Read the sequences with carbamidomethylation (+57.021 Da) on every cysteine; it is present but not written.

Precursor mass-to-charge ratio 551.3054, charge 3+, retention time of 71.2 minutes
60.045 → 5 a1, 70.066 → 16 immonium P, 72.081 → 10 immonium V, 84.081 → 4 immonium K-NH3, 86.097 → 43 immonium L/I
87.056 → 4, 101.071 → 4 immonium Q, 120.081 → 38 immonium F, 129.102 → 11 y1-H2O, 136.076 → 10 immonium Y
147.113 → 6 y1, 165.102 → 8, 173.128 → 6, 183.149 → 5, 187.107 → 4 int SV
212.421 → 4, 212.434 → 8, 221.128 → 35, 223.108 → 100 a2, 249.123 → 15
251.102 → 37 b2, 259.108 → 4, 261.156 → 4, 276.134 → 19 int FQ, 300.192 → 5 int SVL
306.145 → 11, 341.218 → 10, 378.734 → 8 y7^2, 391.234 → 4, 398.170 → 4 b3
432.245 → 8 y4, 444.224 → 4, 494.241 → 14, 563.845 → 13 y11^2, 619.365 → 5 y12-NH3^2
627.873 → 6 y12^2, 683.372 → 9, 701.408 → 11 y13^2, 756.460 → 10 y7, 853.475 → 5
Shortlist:
1. SYFQSVLAPVKPSTK (prob. 0.90)
PTMs: none; Error: -2.3 ppm; Bond coverage: 6 of 14; Source protein: 2',3'-cyclic-nucleotide 3'-phosphodiesterase (CNAG_00933, J9VP34); Measured neutral mass: 1650.894 Da
Apparently also in the isolation window: TFGIGGDLPPK [z=2] - b2 249.12, b3 306.15, y3 341.22, y7 683.37, y9 853.48

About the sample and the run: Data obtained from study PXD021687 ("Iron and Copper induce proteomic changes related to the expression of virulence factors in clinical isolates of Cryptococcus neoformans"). The specimen is from Cryptococcus neoformans VNI. Sample conditions: strain: clinical isolate 2807 (VNI); material: cytoplasmic protein extract of yeast cells; medium: minimal medium. Peptides were generated by digestion with trypsin. The instrument in this experiment was Q Exactive HF.